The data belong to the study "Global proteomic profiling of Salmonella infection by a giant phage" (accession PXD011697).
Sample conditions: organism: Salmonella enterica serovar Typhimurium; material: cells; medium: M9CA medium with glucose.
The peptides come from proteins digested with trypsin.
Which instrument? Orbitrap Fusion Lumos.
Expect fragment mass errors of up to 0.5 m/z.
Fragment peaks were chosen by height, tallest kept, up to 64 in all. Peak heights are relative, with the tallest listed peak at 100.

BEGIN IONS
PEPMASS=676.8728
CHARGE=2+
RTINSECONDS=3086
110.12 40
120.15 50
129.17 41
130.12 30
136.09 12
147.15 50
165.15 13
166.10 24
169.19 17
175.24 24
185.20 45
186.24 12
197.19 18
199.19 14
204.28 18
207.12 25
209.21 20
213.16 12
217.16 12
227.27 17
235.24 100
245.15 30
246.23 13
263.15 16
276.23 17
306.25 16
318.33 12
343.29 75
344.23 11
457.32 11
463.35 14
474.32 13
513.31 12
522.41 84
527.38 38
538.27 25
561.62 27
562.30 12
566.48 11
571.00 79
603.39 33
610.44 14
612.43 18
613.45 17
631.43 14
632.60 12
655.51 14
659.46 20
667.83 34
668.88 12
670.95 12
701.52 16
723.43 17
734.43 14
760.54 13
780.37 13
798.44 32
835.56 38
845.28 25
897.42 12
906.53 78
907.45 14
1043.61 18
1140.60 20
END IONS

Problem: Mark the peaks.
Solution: imm. H = 110.12; y1-H2O = 129.17; imm. Y = 136.09; y1 = 147.15; a2 = 185.20; b2 = 213.16; y2 = 246.23; y3 = 343.29; y9²⁺ = 522.41; y10²⁺ = 571.00; y5 = 603.39; precursor-H2O²⁺ = 667.83; y6 = 734.43; y7 = 835.56; y8 = 906.53; y8 iso1 = 907.45; y9 = 1043.61; y10 = 1140.60

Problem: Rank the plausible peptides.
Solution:
1) LVPHATMPYPVK, probability 99%

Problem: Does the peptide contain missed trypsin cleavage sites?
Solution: None.

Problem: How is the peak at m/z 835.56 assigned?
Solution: The peak at m/z 835.56 is y7: the last 7 residues (TMPYPVK), charge 1+.